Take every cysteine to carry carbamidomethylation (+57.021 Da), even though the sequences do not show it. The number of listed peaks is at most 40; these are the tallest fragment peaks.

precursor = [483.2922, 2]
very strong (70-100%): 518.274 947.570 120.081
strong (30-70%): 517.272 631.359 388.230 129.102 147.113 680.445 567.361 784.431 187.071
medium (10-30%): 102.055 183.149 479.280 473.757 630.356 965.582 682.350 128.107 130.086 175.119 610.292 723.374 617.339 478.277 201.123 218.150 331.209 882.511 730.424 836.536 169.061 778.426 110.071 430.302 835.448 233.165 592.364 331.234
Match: EGVLHVLAK
Chance of being right: 0.99
Mods: none
Molecular formula: C44H76N12O12
Theoretical neutral mass: 964.5706 Da
Mass error: -0.7 ppm
Intensity explained: 42%
Cleavages seen: 8 of 8
Measured neutral mass: 964.570 Da
Order taken from the database: none
Fragment annotation:
| m/z | ion |
|---|---|
| 147.113 | y1 |
| 218.150 | y2 |
| 331.234 | y3 |
| 430.302 | y4 |
| 567.361 | y5 |
| 680.445 | y6 |
| 836.536 | y8 |
| 187.071 | b2 |
| 129.102 | y1-18 |
| 130.086 | y1-17 |
| 201.123 | y2-17 |
| 169.061 | b2-18 |
| 518.274 | b5-18 |
| 617.339 | b6-18 |
| 730.424 | b7-18 |
| 102.055 | a1 |
| 965.582 | p |
| 110.071 | H immonium |

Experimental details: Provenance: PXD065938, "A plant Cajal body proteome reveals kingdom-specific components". Taxon: Nicotiana benthamiana. Recorded for this sample: material: leaf nuclear fractions and isolated Cajal bodies; extract: fluorescence-activated sorted nuclei and particles, crosslink reversed; method: label-free, Orbitrap Exploris 480, top20 HCD; pooled peak list. Digestion was done with trypsin. These are deconvoluted peaks, so an ion of higher charge, the precursor included, can appear at its 1+ m/z.